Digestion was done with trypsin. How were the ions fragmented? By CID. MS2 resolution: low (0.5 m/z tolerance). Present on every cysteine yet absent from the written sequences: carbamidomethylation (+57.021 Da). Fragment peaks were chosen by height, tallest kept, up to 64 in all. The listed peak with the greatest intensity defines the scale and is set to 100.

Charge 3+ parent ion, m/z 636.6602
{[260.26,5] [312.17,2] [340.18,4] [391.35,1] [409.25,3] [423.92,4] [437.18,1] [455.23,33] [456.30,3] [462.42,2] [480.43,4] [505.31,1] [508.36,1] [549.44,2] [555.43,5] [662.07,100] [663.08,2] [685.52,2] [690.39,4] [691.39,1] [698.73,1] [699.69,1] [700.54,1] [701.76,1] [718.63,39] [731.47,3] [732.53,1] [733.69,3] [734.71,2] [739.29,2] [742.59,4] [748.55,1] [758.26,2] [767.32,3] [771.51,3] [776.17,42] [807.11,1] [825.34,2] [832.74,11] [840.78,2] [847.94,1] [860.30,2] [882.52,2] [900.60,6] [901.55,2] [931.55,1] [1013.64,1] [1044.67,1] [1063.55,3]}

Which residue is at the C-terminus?
K, lysine.

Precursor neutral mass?
The calculation (m/z − 1.00728) × 3 returns 1906.959 Da.

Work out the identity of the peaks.
260.26 -> y2 | 462.42 -> y4 | 690.39 -> y6 | 423.92 -> y7++ | 480.43 -> y8++ | 662.07 -> y11++ | 718.63 -> y12++ | 776.17 -> y13++ | 832.74 -> y14++ | 555.43 -> y14+++ | 340.18 -> b3-H2O | 455.23 -> b4-H2O | 731.47 -> b6-H2O | 456.30 -> b4-H2O 13C | 691.39 -> y6 13C | 732.53 -> b6-H2O 13C

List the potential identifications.
EDLDLYEAIRDLSDIK [99%]